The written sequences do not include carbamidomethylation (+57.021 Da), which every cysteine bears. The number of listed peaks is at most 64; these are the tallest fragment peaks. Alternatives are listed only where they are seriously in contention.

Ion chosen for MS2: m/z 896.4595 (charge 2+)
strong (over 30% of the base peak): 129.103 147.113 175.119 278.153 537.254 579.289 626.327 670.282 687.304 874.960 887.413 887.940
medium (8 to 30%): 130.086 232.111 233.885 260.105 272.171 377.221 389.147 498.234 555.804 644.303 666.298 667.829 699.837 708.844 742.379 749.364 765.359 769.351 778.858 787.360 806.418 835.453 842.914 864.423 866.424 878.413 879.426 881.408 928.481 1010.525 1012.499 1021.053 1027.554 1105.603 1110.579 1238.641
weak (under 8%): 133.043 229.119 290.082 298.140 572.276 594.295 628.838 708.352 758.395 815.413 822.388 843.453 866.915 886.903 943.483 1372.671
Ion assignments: y1 +K 147.113 | y2 +M 278.153 | y3 +V 377.221 | y4 +C 537.254 | y5 +E 666.298 | y6 +V 765.359 | y7 +V 864.423 | y9 +KL 1105.603 | b4 572.276 | b5 +D 687.304 | b6 +K 815.413 | b7 +L 928.481 | b8 +V 1027.554 | b11^2 +VEC 708.352 | y1-H2O 129.103 | y1-NH3 130.086 | b5-NH3 670.282 | b8-NH3 1010.525 | b10-NH3 1238.641 | b11-NH3^2 699.837 | b12-NH3^2 749.364 | precursor-NH3^2 887.940 | internal-VE 229.119 | internal-CV-CO 232.111 | internal-CV 260.105 | internal-EC 290.082 | internal-VEC 389.147 | immonium C(cam) 133.043
Peptide call: [+43.0058]-KREDDKLVVECVMK (prob. 98%)
Intensity explained: 52%
Bonds covered: 10 of 13
From protein: Fatty acid-binding protein, adipocyte (FABP4, P15090)
Residues: 108-121
Protein's organism: Homo sapiens
Measured neutral mass: 1790.904 Da

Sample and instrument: In terms of species, the sample is from Homo sapiens. The sample: material: lung tissue; clinical group: adjacent non-tumor lung; method: label-free LC-MS/MS, Q Exactive, basic reversed-phase fractionation; fraction: bRPLC fraction 07. The peptides come from proteins digested with trypsin. Acquired with HCD fragmentation.